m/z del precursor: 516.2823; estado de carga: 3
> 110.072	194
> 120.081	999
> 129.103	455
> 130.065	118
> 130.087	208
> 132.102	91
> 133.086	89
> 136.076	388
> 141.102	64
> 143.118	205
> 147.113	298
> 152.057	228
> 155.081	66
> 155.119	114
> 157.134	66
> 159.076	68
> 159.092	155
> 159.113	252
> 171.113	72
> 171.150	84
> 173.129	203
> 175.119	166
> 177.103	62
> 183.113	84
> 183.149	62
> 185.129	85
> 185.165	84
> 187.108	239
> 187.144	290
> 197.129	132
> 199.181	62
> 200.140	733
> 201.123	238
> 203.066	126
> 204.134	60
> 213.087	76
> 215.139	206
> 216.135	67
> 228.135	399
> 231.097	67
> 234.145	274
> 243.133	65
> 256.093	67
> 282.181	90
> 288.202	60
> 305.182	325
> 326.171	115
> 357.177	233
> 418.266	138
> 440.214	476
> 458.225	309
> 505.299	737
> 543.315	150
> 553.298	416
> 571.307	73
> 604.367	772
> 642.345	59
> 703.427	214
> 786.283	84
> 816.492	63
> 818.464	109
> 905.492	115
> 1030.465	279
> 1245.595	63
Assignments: y(1)-H2O at 129.103 | y(1)-NH3 at 130.087 | y(1) at 147.113 | IA-CO internal at 157.134 | AS internal at 159.076 | VS-CO internal at 159.113 | IA internal at 185.129 | VS internal at 187.108 | TI-CO internal at 187.144 | TI-H2O internal at 197.129 | a(2) at 200.140 | y(4)-NH3 2+ at 201.123 | SD internal at 203.066 | ET-H2O internal at 213.087 | TI internal at 215.139 | y(2)-H2O at 216.135 | b(2) at 228.135 | ET internal at 231.097 | y(2) at 234.145 | LE internal at 243.133 | y(3) at 305.182 | b(3) at 357.177 | y(4) at 418.266 | b(4)-H2O at 440.214 | b(4) at 458.225 | y(5) at 505.299 | a(5) at 543.315 | b(5)-H2O at 553.298 | b(5) at 571.307 | y(6) at 604.367 | b(6) at 642.345 | y(8) at 818.464 | y(9) at 905.492
Best hit: (+57.02)-GLETIASDVVSLASK, 75%

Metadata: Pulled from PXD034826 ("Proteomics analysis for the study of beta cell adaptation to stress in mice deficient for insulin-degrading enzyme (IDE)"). Sample from Mus musculus. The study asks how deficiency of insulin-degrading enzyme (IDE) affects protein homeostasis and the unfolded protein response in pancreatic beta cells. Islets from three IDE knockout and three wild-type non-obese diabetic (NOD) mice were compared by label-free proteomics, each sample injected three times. Sample conditions: strain: NOD; material: pancreatic islets. The sample was digested using trypsin. The peptides were measured on timsTOF. The peak lists were processed by MaxQuant, which moves fragments of known charge to their 1+ m/z.